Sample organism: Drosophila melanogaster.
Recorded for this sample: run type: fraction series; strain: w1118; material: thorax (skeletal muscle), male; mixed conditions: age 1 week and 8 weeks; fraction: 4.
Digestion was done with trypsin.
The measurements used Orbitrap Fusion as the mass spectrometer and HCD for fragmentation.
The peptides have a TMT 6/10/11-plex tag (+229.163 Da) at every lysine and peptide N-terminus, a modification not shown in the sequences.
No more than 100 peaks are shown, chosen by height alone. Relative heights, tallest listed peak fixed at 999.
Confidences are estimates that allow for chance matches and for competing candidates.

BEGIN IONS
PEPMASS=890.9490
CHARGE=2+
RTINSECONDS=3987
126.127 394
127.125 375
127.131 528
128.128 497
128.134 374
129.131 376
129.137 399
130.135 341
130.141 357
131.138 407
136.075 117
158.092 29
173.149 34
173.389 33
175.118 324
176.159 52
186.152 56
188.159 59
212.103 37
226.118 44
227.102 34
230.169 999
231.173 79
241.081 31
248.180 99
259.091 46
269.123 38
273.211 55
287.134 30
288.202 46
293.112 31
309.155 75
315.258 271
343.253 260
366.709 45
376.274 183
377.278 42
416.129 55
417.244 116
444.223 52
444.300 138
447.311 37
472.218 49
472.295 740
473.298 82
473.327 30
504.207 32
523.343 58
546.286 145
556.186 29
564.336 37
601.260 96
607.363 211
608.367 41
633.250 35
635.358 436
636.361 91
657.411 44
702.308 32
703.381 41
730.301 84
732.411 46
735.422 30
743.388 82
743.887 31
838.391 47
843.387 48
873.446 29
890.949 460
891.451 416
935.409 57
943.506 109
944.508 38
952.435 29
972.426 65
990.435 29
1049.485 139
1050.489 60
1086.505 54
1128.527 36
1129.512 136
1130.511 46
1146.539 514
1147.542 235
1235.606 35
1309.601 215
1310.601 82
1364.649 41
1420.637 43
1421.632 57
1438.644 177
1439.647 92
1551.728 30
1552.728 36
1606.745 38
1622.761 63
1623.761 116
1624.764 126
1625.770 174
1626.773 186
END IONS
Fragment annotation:
m/z 175.118: y1 +R
m/z 417.244: y3 +LE
m/z 546.286: y4 +E
m/z 838.391: y6 +YE
m/z 952.435: y7 +N
m/z 1049.485: y8 +P
m/z 1146.539: y9 +P
m/z 1309.601: y10 +Y
m/z 1438.644: y11 +E
m/z 343.253: b1 +I
m/z 472.295: b2 +E
m/z 635.358: b3 +Y
m/z 732.411: b4 +P
m/z 943.506: b6 +PN
m/z 1235.606: b8 +YE
m/z 1364.649: b9 +E
m/z 158.092: y1-NH3
m/z 287.134: y2-NH3
m/z 935.409: y7-NH3
m/z 1128.527: y9-H2O
m/z 1129.512: y9-NH3
m/z 1420.637: y11-H2O
m/z 315.258: a1
m/z 444.300: a2
m/z 607.363: a3
m/z 890.949: precursor^2
m/z 212.103: int. PN
m/z 241.081: int. EE-H2O
m/z 259.091: int. EE
m/z 293.112: int. EY
m/z 309.155: int. PPN
m/z 472.218: int. YPPN
m/z 504.207: int. PNYE
m/z 601.260: int. PPNYE
m/z 633.250: int. PNYEE
m/z 730.301: int. PPNYEE
m/z 136.075: immonium Y
m/z 230.169: whole tag
m/z 126.127: tag reporter
m/z 127.125: tag reporter
m/z 127.131: tag reporter
m/z 128.128: tag reporter
m/z 128.134: tag reporter
m/z 129.131: tag reporter
m/z 129.137: tag reporter
m/z 130.135: tag reporter
m/z 130.141: tag reporter
m/z 131.138: tag reporter
m/z 231.173: whole tag M+1
m/z 473.298: b2 M+1
m/z 608.367: a3 M+1
m/z 636.361: b3 M+1
m/z 891.451: precursor^2 M+1
m/z 944.508: b6 M+1
m/z 1050.489: y8 M+1
m/z 1130.511: y9-NH3 M+1
m/z 1147.542: y9 M+1
m/z 1310.601: y10 M+1
m/z 1421.632: y11-H2O M+1
m/z 1439.647: y11 M+1
Peptide: IEYPPNYEELER (firm)
PTMs: only the fixed ones; Elemental formula: C78[13C]4H122N17[15N]O26; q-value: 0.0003; Protein: GH25466p (Dmel\CG7724, Q9VVE3)